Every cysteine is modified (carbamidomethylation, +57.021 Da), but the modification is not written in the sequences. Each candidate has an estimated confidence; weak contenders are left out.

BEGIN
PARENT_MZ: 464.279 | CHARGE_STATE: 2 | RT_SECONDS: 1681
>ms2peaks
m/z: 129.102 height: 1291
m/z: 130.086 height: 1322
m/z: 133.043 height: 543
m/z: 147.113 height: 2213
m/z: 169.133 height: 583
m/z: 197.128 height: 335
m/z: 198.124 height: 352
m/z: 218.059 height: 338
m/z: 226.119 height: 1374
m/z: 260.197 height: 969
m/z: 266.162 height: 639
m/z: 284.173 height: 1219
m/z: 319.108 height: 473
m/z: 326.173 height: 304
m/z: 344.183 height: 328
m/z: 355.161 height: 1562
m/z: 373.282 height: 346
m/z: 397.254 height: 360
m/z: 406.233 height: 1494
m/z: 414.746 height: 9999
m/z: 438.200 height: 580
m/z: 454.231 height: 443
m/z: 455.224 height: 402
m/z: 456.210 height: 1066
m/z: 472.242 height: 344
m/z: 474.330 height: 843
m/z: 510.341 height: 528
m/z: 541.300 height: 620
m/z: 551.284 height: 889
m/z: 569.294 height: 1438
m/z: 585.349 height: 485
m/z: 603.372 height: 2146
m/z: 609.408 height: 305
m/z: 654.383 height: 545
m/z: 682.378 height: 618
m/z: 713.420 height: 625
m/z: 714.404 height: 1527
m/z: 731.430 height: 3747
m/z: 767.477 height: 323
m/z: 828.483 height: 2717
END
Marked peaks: 414.746 (y7^2); 731.430 (y6); 828.483 (y7); 147.113 (y1); 603.372 (y5); 355.161 (int PQE); 714.404 (y6-17); 406.233 (y7-17^2); 569.294 (int PQETL); 226.119 (int PQ); 130.086 (y1-17); 129.102 (y1-18); 456.210 (int PQET); 260.197 (y2); 474.330 (y4); 713.420 (y6-18); 682.378 (int PQETLL); 169.133 (a2); 454.231 (b4); 198.124 (int PQ-28); 373.282 (y3); 472.242 (int QETL); 197.128 (b2); 344.183 (int ETL); 326.173 (int ETL-18)
Candidate: VPQETLLK
Confidence: confident
Modified residues: none; Calculated mass: 926.5437 Da; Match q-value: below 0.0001; From protein: Selenide, water dikinase 2 (Sephs2, P97364); Organism: Mus musculus; Observed mass: 926.543 Da

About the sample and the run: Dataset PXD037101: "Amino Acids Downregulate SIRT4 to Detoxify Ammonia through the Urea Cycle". Source species: Mus musculus. Recorded for this sample: material: liver; extract: carbamyl-lysine peptide immunoenrichment. The peptides result from digestion with trypsin. Instrument: Orbitrap Fusion Lumos, HCD.